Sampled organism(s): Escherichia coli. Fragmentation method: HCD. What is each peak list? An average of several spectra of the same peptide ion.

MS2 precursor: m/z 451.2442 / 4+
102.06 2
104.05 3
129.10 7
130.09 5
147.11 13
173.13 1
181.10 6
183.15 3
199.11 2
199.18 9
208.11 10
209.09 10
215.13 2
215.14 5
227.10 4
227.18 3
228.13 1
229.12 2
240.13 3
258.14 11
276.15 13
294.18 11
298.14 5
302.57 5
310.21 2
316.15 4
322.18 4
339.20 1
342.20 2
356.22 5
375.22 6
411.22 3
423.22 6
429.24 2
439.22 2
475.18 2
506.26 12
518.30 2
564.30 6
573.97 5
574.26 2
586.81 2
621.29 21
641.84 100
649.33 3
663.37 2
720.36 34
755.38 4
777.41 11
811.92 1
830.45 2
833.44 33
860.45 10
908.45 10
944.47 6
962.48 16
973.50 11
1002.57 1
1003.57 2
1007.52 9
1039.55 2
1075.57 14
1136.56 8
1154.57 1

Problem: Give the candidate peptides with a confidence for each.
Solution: M(ox)VVRQPLELVDMVEK
Posterior probability: 0.99

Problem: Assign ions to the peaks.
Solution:
- 147.11: y1+ +K
- 276.15: y2+ +E
- 375.22: y3+ +V
- 506.26: y4+ +M
- 621.29: y5+ +D
- 720.36: y6+ +V
- 833.44: y7+ +L
- 962.48: y8+ +E
- 1075.57: y9+ +L
- 586.81: y10++ +P
- 129.10: y1-H2O+
- 130.09: y1-NH3+
- 258.14: y2-H2O+
- 944.47: y8-H2O+
- 641.84: y11-H2O++
- 229.12: internal-VE
- 339.20: internal-QPL
- 342.20: internal-ELV
- 356.22: internal-LEL
- 475.18: internal-DMVE
- 102.06: imm(E)
- 104.05: imm(M)

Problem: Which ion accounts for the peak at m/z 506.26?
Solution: The peak at m/z 506.26 belongs to y4+, i.e. the last 4 residues (MVEK), charge 1+.

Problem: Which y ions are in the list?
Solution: y1, y2, y3, y4, y5, y6, y7, y8, y9 and y10.

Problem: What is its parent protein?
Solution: Small ribosomal subunit protein uS9 (rpsI, P0A7X3), residues 46 to 60.